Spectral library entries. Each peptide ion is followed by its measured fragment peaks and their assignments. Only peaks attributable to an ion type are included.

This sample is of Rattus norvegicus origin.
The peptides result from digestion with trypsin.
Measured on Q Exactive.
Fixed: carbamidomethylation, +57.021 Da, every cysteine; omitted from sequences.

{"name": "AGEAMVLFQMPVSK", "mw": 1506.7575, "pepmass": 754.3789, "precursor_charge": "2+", "masses": [1179.6141, 1048.5819, 949.5126, 836.4344, 689.3635, 672.3414, 561.3050, 559.2536, 460.1842, 430.2624, 389.2206, 329.1469, 276.1327, 258.1079, 234.1453, 203.0845, 201.0867, 147.1127, 129.1022, 129.0661, 120.0813], "heights": [10, 22, 44, 37, 10, 12, 31, 9, 15, 100, 13, 28, 12, 59, 33, 12, 24, 14, 19, 18, 23], "annotation": ["y10", "y9", "y8", "y7", "y6", "b7", "y5", "b6", "b5", "y4", "internal-LFQ", "b4", "internal-FQ", "b3", "y2", "internal-AM", "internal-EA", "y1", "y1-H2O", "b2", "F immonium"]}
Match confidence: 90%

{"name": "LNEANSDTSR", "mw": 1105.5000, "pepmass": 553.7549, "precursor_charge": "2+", "masses": [993.4183, 879.3741, 750.3280, 679.2916, 662.2693, 565.2606, 478.2218, 363.1978, 357.1796, 340.1511, 228.1350, 211.1066, 200.1407, 175.1181], "heights": [38, 89, 100, 95, 18, 35, 27, 50, 17, 17, 69, 33, 14, 36], "annotation": ["y9", "y8", "y7", "y6", "y6-NH3", "y5", "y4", "y3", "b3", "y6(2+)", "b2", "b2-NH3", "a2", "y1"]}
Match confidence: 99%

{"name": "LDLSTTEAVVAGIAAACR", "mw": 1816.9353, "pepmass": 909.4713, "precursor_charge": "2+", "masses": [1288.6799, 1187.6211, 1058.5785, 987.5411, 888.4753, 789.4046, 548.2620, 201.1218, 175.1182], "heights": [32, 42, 66, 61, 88, 100, 50, 39, 63], "annotation": ["y13", "y12", "y11", "y10", "y9", "y8", "y5", "a2", "y1"]}
Match confidence: 99%

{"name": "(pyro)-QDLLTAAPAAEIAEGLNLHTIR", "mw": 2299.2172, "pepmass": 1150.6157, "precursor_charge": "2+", "masses": [1746.9344, 1675.8925, 1604.8711, 1587.8333, 1436.7913, 1365.7488, 1236.7189, 1123.6090, 1052.5967, 923.5515, 802.9394, 753.4462, 696.3513, 625.3157, 607.3026, 554.2833, 536.2742, 526.3088, 482.2597, 453.2339, 425.2367, 389.2520, 369.1756, 340.1524, 240.1354, 175.1187, 169.0964], "heights": [8, 16, 91, 7, 10, 12, 16, 27, 12, 22, 6, 8, 10, 12, 76, 36, 100, 14, 9, 25, 15, 9, 21, 13, 12, 12, 8], "annotation": ["y17", "y16", "y15", "y15-NH3", "y13", "y12", "y11", "y10", "y9", "y8", "y15(2+)", "y6", "b7", "b6", "b6-H2O", "b5", "b5-H2O", "y4", "internal-PAAEI", "b4", "a4", "y3", "internal-PAAE", "b3", "internal-AAP", "y1", "internal-AP"]}
Match confidence: 99%